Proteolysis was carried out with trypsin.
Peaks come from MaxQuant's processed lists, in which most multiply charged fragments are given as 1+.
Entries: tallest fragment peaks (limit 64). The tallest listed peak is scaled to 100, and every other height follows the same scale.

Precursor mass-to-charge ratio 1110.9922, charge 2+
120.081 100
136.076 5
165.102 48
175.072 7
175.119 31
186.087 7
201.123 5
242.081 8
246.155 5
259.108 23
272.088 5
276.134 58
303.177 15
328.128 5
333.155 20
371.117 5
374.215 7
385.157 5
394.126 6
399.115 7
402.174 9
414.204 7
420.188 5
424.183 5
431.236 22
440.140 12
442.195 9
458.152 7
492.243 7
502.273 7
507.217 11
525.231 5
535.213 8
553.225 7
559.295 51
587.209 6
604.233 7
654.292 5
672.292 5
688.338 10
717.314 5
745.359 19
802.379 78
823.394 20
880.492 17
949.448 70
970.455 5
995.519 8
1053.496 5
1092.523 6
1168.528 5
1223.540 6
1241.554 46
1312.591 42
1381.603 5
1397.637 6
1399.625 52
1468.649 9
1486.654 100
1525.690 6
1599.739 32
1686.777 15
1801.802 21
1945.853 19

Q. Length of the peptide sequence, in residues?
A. Number of residues: 23.

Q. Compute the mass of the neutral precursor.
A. It is 2219.970 Da, since (m/z − 1.00728) × 2 gives that value.

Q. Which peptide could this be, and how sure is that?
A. FQGSN(+0.98)SISSAEYFGGEGAGAGAR
Assignment confidence: 99%
Other possibilities: -

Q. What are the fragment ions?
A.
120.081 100 immonium F
136.076 5 immonium Y
165.102 48 ?
175.072 7 int SS
175.119 31 y1
186.087 7 int QG
201.123 5 int SI
242.081 8 ?
246.155 5 y2
259.108 23 b2-NH3
272.088 5 ?
276.134 58 b2
303.177 15 y3
328.128 5 ?
333.155 20 b3
371.117 5 ?
374.215 7 y4
385.157 5 ?
394.126 6 ?
399.115 7 ?
402.174 9 b4-H2O
414.204 7 ?
420.188 5 b4
424.183 5 ?
431.236 22 y5
440.140 12 ?
442.195 9 ?
458.152 7 ?
492.243 7 ?
502.273 7 y6
507.217 11 a5
525.231 5 ?
535.213 8 b5
553.225 7 ?
559.295 51 y7
587.209 6 ?
604.233 7 b6-H2O
654.292 5 ?
672.292 5 ?
688.338 10 y8
717.314 5 b7-H2O
745.359 19 y9
802.379 78 y10
823.394 20 ?
880.492 17 ?
949.448 70 y11
970.455 5 ?
995.519 8 ?
1053.496 5 ?
1092.523 6 ?
1168.528 5 ?
1223.540 6 y13-H2O
1241.554 46 y13
1312.591 42 y14
1381.603 5 y15-H2O
1397.637 6 ?
1399.625 52 y15
1468.649 9 y16-H2O
1486.654 100 y16
1525.690 6 ?
1599.739 32 y17
1686.777 15 y18
1801.802 21 y19
1945.853 19 y21

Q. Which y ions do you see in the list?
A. y1, y2, y3, y4, y5, y6, y7, y8, y9, y10, y11, y13, y14, y15, y16, y17, y18, y19 and y21.

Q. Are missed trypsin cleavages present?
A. No missed cleavages.